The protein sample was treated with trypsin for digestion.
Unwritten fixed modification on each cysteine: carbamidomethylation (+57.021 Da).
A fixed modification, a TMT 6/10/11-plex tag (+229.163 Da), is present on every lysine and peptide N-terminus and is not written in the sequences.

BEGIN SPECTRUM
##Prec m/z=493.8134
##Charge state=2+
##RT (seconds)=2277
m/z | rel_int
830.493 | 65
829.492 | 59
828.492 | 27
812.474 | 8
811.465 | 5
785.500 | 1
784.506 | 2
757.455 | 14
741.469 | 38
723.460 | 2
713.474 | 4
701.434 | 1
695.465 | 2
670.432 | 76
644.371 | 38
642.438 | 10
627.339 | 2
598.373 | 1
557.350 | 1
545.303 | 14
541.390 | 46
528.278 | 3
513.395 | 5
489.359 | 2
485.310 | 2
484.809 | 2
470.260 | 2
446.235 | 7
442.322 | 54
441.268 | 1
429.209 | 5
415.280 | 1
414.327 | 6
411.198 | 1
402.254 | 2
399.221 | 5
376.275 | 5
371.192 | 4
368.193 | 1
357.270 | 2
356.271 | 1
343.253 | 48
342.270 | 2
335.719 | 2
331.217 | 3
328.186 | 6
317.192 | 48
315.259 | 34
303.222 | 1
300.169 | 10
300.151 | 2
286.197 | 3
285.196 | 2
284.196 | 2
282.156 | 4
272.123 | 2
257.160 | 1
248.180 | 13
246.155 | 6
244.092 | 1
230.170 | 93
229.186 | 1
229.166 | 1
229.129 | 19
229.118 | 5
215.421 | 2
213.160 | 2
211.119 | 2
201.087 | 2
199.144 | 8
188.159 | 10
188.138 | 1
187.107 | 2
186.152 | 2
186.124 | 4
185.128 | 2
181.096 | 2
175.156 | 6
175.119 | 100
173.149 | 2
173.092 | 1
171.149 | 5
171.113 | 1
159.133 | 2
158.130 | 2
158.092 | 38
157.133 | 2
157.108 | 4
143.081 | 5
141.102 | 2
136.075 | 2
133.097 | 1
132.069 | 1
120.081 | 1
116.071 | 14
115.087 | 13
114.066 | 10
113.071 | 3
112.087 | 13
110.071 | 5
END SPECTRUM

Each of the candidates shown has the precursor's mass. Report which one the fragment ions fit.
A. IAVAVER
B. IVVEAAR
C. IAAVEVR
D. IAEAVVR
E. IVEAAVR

B

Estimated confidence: 99%
Peak identities: 175.12 [y1]; 246.16 [y2]; 317.19 [y3]; 446.24 [y4]; 545.30 [y5]; 644.37 [y6]; 343.25 [b1]; 442.32 [b2]; 541.39 [b3]; 670.43 [b4]; 741.47 [b5]; 157.11 [y1-H2O]; 158.09 [y1-NH3]; 229.13 [y2-NH3]; 300.17 [y3-NH3]; 429.21 [y4-NH3]; 528.28 [y5-NH3]; 627.34 [y6-NH3]; 723.46 [b5-H2O]; 315.26 [a1]; 414.33 [a2]; 513.40 [a3]; 642.44 [a4]; 713.47 [a5]; 484.81 [prec-H2O++]; 115.09 [AA-CO internal]; 143.08 [AA internal]; 171.15 [VV-CO internal]; 173.09 [EA-CO internal]; 199.14 [VV internal]; 201.09 [EA internal]; 229.12 [VE internal]; 272.12 [EAA internal]; 328.19 [VVE internal]; 371.19 [VEAA internal]; 399.22 [VVEA internal]; 112.09 [imm(R-NH3)]; 230.17 [whole tag]; 485.31 [prec-H2O++ 13C]